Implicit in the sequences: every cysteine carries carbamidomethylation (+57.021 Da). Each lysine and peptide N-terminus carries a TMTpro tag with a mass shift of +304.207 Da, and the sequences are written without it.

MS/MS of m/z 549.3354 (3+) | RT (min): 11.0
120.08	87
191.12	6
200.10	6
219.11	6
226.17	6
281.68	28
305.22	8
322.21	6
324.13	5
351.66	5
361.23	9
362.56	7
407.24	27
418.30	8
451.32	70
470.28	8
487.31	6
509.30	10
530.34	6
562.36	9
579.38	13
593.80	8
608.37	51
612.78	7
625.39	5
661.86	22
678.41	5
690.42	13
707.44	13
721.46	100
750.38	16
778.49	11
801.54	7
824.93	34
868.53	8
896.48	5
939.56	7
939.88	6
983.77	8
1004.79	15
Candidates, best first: {"FGVIFAGAQK": "99%"}
Mods: only the fixed ones; Mass error: -0.3 ppm; Intensity explained: 65%; Bonds covered: 7 of 9; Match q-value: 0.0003; Organism: Homo sapiens; Measured neutral mass: 1644.984 Da; Order not shown by the fragments: F1-G2, G7-A8
Peak identities:
mz,ion
721.46,b4
120.08,imm(F)
451.32,y1
608.37,b3
281.68,y2-NH3^2
707.44,y4
690.42,y4-NH3
579.38,y2
778.49,y5
509.30,b2
562.36,y2-NH3
868.53,b5
939.56,b6
219.11,int(FA)
191.12,int(FA-CO)
226.17,y1^2
200.10,int(AQ)

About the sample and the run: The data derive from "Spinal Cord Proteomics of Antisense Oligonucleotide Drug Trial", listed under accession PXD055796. Origin (species): Homo sapiens. Sample details: run type: fraction series; material: spinal cord tissue; extract: high-pH reversed-phase peptide fraction; fraction: 62. The protease used was trypsin. Instrument and fragmentation method: Orbitrap Astral, HCD.